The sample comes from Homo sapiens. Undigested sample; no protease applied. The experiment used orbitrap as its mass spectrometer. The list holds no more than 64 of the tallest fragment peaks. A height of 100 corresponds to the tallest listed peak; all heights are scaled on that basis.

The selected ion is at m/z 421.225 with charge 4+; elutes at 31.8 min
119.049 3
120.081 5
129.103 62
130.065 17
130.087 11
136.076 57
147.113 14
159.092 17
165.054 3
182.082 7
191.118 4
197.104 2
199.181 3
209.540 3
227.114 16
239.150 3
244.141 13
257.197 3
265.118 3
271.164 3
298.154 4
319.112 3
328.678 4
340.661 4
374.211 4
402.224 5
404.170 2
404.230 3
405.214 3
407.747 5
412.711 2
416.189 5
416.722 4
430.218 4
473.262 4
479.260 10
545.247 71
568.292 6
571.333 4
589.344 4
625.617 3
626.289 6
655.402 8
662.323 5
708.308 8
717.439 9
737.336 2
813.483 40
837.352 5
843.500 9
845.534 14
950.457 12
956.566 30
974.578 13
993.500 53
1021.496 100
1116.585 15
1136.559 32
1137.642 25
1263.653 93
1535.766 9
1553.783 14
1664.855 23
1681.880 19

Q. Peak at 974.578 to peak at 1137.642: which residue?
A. The two peaks differ by 163.064; this matches tyrosine (Y), residue mass 163.063.

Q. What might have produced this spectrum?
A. {"SRWDYEKKQWKK": "99%"}

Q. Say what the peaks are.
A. 129.103 y1-H2O, 130.087 y1-NH3, 136.076 imm(Y), 147.113 y1, 159.092 imm(W), 227.114 b2-NH3, 244.141 b2, 257.197 y2-H2O, 402.224 a3, 416.722 p-H2O(4+), 430.218 b3, 545.247 b4, 571.333 y4-H2O, 589.344 y4, 708.308 b5, 717.439 y5, 837.352 b6, 845.534 y6, 956.566 y7-H2O, 974.578 y7, 1137.642 y8, 1535.766 b11, 1681.880 p

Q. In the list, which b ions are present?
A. b2, b3, b4, b5, b6 and b11.

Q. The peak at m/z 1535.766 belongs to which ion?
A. m/z 1535.766 is identified as b11, representing the first 11 residues (SRWDYEKKQWK), charge 1+.

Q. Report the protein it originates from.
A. Cytochrome c oxidase subunit 4 isoform 2, mitochondrial (COX4I2, Q96KJ9), residues 160 to 171.

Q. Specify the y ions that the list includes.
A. y1, y4, y5, y6, y7 and y8.